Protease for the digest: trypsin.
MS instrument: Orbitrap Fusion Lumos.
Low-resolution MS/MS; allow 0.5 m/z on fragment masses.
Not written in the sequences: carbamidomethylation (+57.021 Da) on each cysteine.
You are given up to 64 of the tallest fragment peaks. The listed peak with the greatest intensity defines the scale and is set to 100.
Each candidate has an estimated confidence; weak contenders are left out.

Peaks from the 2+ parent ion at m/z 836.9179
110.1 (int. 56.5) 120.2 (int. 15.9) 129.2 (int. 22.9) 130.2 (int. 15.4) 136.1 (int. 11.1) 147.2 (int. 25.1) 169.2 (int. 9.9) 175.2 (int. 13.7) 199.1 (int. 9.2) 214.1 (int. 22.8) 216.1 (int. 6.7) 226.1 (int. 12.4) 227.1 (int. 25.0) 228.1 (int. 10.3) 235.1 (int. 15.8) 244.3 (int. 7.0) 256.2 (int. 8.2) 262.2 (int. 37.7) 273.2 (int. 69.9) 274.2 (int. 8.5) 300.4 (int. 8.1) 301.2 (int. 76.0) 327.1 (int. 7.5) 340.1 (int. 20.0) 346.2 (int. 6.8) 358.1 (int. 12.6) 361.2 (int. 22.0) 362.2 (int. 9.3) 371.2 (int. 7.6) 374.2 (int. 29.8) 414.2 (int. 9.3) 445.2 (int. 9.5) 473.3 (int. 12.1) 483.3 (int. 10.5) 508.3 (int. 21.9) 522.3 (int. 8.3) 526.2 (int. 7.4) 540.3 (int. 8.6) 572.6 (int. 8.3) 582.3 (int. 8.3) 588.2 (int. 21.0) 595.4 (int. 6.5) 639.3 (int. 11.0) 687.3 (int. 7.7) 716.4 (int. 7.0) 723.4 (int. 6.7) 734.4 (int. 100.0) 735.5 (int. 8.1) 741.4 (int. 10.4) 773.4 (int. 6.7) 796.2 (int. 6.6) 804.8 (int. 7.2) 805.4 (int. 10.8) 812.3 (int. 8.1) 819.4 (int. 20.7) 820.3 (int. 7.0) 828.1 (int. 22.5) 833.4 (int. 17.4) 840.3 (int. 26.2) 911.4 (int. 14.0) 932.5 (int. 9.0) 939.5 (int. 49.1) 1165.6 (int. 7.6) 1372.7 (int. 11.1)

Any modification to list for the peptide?
Nope.

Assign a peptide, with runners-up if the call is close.
HYGPASQVVPEFVDK
Probability correct: 0.99

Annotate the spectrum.
120.2 (imm(F)), 129.2 (y1-H2O+), 136.1 (imm(Y)), 147.2 (y1+), 244.3 (y2-H2O+), 262.2 (y2+), 273.2 (a2+), 301.2 (b2+), 340.1 (b3-H2O+), 358.1 (b3+), 361.2 (y3+), 371.2 (b7++), 508.3 (y4+), 526.2 (b5+), 595.4 (b6-H2O+), 687.3 (y13++), 716.4 (y6-H2O+), 723.4 (b7-H2O+), 734.4 (y6+), 735.5 (y6+ isotope), 741.4 (b7+), 828.1 (prec-H2O++), 833.4 (y7+), 840.3 (b8+), 932.5 (y8+), 939.5 (b9+), 1165.6 (b11+), 1372.7 (y13+)

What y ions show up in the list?
y1, y2, y3, y4, y6, y7, y8 and y13.

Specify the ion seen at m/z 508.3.
Ion: y4+. m/z: 508.3. Corresponds to the last 4 residues (FVDK), charge 1+.

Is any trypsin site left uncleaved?
No missed cleavages.